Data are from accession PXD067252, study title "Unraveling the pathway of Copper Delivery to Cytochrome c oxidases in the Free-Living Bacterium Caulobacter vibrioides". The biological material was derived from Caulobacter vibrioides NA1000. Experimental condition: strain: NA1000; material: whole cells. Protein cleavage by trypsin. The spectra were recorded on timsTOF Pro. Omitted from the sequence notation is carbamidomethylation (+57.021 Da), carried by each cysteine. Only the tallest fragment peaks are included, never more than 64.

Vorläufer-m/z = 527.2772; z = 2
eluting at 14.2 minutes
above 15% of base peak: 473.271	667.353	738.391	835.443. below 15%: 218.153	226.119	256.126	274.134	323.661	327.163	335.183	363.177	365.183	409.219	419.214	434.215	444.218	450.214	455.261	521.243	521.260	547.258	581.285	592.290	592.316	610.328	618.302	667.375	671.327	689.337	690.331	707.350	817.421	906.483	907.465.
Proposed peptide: FAPAGHPSAAK
Posterior probability: 99%
Could also be: none
Formula: C48H72N14O13; Bonds covered: 7 of 10; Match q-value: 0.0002; Source protein: Aminopeptidase (CCNA_02933, A0A0H3CBT6); Organism: Caulobacter vibrioides; Observed mass: 1052.540 Da
Peaks accounted for:
* 218.153 = y2
* 226.119 = int. PAG
* 363.177 = int. PAGH
* 409.219 = y9-H2O++
* 444.218 = b5
* 455.261 = y5-H2O
* 473.271 = y5
* 581.285 = b6
* 592.316 = y6-H2O
* 610.328 = y6
* 667.353 = y7
* 738.391 = y8
* 817.421 = y9-H2O
* 835.443 = y9
* 906.483 = y10